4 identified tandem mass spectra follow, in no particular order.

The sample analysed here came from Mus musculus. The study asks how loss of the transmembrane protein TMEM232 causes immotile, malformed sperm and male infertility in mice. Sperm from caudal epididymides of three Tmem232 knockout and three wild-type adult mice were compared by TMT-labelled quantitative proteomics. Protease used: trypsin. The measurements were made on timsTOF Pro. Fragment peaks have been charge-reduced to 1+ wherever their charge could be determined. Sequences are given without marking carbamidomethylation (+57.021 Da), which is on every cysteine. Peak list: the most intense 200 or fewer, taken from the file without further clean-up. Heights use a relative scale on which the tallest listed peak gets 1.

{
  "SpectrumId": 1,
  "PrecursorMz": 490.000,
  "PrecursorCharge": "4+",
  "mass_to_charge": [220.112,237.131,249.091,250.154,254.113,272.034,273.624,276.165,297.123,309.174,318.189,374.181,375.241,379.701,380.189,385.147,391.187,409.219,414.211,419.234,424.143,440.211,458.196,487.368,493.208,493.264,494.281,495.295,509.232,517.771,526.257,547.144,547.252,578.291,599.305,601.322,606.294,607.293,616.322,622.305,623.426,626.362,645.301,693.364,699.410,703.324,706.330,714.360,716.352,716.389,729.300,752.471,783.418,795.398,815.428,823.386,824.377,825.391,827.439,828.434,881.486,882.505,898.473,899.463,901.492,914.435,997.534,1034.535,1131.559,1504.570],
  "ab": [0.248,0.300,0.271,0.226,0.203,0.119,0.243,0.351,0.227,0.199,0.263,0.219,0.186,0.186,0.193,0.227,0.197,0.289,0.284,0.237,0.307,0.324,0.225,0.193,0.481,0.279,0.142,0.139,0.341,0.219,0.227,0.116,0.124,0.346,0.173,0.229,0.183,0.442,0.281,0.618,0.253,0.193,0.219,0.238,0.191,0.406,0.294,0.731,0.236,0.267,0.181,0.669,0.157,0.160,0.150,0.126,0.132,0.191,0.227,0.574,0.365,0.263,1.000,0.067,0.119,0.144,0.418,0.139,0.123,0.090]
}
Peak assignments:
276.165 → y2 +TR
391.187 → y3 +D
714.360 → y6 +SHV
827.439 → y7 +L
414.211 → y7++
898.473 → y8 +A
997.534 → y9 +V
616.322 → y11++ +PH
823.386 → b8
795.398 → a8
First choice: DSLVHSSPHVALSHVDTR
Match confidence: 90%
Calculated monoisotopic mass: 1955.9813 Da

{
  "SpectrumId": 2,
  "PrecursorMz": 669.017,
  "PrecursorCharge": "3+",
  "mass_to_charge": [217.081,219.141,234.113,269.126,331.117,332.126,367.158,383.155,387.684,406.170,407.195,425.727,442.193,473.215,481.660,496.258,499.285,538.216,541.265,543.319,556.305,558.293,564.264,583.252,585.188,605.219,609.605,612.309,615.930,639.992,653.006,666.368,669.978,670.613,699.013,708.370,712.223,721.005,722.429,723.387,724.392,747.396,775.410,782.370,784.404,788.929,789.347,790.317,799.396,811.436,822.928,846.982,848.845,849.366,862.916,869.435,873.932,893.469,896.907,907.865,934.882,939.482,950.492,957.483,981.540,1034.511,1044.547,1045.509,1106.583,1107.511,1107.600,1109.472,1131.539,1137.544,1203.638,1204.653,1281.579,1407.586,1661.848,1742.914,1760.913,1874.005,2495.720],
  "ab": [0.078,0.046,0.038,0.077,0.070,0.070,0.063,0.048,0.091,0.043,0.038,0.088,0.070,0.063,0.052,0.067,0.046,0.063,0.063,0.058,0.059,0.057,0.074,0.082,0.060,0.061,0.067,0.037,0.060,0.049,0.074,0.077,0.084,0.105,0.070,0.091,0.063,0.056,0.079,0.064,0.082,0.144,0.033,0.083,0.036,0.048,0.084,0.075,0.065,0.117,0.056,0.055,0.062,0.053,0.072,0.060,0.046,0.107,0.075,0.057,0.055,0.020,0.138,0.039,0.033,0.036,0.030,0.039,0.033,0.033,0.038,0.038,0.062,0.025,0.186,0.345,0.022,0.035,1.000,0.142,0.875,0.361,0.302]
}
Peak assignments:
893.469 → y8
950.492 → y9 +G
1106.583 → y11 +GV
1203.638 → y12 +P
666.368 → y13++ +K
723.387 → y14++ +N
1661.848 → y16 +SE
1760.913 → y17 +V
1874.005 → y18 +L
1742.914 → y17-H2O
784.404 → b7-H2O
217.081 → int SE
First choice: MLVSENKPGVGGDLLYGQK
Match confidence: 99%
Calculated monoisotopic mass: 2004.0350 Da

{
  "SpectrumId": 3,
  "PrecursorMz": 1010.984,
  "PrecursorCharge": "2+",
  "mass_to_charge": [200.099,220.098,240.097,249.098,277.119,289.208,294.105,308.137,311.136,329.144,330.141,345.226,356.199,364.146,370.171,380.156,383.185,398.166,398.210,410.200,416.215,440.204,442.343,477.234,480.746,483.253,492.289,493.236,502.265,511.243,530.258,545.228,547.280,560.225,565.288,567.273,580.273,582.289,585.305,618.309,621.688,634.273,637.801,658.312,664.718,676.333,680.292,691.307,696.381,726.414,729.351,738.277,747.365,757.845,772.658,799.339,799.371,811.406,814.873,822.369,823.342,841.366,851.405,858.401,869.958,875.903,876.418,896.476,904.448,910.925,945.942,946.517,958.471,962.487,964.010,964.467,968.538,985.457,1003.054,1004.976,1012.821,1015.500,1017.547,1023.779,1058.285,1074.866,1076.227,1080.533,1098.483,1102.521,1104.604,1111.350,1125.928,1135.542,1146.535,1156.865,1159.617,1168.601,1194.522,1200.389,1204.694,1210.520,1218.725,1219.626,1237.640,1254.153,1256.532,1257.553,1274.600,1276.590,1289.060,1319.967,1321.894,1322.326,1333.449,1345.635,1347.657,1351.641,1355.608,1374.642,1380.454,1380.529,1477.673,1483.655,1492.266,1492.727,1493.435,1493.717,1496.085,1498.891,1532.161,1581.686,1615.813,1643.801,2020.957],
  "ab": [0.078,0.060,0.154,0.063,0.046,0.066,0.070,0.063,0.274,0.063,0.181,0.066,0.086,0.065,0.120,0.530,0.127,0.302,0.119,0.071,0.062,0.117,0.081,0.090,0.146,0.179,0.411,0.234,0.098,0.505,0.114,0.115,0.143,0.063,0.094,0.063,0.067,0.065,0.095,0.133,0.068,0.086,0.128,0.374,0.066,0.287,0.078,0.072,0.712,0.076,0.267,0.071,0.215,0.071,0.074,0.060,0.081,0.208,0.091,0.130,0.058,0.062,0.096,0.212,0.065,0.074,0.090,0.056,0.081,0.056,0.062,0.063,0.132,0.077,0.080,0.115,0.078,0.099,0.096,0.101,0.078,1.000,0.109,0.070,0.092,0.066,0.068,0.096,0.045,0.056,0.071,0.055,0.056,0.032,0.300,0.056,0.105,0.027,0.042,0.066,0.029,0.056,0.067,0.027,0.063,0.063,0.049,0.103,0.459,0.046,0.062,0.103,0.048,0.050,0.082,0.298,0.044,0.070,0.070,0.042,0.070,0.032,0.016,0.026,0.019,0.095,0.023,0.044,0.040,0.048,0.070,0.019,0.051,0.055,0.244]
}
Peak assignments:
345.226 → y3 +LGR
492.289 → y4 +F
696.381 → y6 +GF
811.406 → y7 +D
958.471 → y8 +F
1015.500 → y9 +G
1146.535 → y10 +M
1274.600 → y11 +Q
637.801 → y11++
1345.635 → y12 +A
329.144 → b3 +EQA
676.333 → b6 +SLF
747.365 → b7 +A
1257.553 → y11-NH3
240.097 → b2-H2O
311.136 → b3-H2O
398.166 → b4-H2O
511.243 → b5-H2O
658.312 → b6-H2O
729.351 → b7-H2O
858.401 → b8-NH3
2020.957 → precursor
First choice: EQASLFAQMGFDGFFLGR
Match confidence: 99%
Calculated monoisotopic mass: 2019.9513 Da

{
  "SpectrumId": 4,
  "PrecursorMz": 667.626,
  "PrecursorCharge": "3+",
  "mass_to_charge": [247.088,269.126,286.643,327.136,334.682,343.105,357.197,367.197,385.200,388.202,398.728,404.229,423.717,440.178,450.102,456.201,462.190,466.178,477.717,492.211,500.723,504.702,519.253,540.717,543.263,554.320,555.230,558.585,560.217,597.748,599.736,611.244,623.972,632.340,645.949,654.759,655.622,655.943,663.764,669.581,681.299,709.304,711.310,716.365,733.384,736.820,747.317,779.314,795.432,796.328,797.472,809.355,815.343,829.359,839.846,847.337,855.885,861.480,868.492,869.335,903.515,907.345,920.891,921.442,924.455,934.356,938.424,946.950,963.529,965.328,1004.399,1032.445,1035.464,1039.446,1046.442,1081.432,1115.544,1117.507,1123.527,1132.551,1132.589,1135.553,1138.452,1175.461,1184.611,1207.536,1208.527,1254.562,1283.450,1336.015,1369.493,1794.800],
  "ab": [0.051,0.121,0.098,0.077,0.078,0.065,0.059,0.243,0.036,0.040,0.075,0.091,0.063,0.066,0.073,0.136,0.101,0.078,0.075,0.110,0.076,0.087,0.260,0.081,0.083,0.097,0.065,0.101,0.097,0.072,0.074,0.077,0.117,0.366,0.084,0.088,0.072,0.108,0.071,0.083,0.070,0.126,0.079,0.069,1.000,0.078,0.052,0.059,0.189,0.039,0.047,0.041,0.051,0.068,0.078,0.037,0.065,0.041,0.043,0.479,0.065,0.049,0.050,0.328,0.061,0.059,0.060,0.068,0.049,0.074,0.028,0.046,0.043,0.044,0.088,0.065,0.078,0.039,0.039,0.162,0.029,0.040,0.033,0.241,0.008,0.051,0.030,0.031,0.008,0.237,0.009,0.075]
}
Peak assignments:
404.229 → y4
519.253 → y5 +D
632.340 → y6 +L
733.384 → y7 +T
367.197 → y7++
921.442 → y9 +GM
1132.551 → y11 +PN
711.310 → y13++ +EC
709.304 → b6
869.335 → b7 +C
540.717 → b9++ +PN
716.365 → y7-NH3
423.717 → y8-H2O++
560.217 → b10-H2O++
681.299 → a6
269.126 → int PNG
First choice: GSFKCECPNGMTLDATGR
Match confidence: 90%
Calculated monoisotopic mass: 1999.8550 Da